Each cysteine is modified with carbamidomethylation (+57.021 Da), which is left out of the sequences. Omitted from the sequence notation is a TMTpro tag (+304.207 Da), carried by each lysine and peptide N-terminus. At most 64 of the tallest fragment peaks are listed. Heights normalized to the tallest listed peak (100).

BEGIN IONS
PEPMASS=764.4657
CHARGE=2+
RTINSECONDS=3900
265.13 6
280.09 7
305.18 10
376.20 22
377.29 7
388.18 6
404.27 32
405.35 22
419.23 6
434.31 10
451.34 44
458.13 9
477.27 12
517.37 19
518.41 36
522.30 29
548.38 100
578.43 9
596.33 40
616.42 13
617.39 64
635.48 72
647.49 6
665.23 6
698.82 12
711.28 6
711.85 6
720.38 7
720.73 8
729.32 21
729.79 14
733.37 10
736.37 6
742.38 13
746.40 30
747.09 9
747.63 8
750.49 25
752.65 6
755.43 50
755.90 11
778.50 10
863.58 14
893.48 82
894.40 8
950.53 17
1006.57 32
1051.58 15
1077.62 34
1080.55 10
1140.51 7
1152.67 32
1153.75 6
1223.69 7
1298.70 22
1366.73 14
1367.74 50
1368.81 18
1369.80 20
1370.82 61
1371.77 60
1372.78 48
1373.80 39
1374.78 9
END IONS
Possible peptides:
1. ATTSLDLAK [99%]
Modified residues: only the fixed ones
Formula: C55[13C]14H120N12[15N]4O21
Bonds covered: 8 of 8
Protein's organism: Streptomyces formicae
Order not shown by the fragments: none
Fragment annotation: 376.20 = b1, 377.29 = b1 iso1, 434.31 = y1-NH3, 451.34 = y1, 477.27 = b2, 517.37 = y7-H2O^2, 522.30 = y2, 578.43 = b3, 617.39 = y3-H2O, 635.48 = y3, 647.49 = b4-H2O, 665.23 = b4, 733.37 = y4-NH3, 750.49 = y4, 755.43 = precursor-H2O^2, 778.50 = b5, 863.58 = y5, 893.48 = b6, 894.40 = b6 iso1, 950.53 = y6, 1006.57 = b7, 1051.58 = y7, 1077.62 = b8, 1152.67 = y8, 1153.75 = y8 iso1

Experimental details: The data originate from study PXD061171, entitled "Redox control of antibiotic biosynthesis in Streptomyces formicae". organism=Streptomyces formicae. Sample details: material: whole-cell biomass; medium: SFM agar; time: 5 days growth. Proteins were digested with trypsin. The fragmentation method was CID, and the measurements were made on Orbitrap Eclipse. MS2 resolution: low (0.5 m/z tolerance).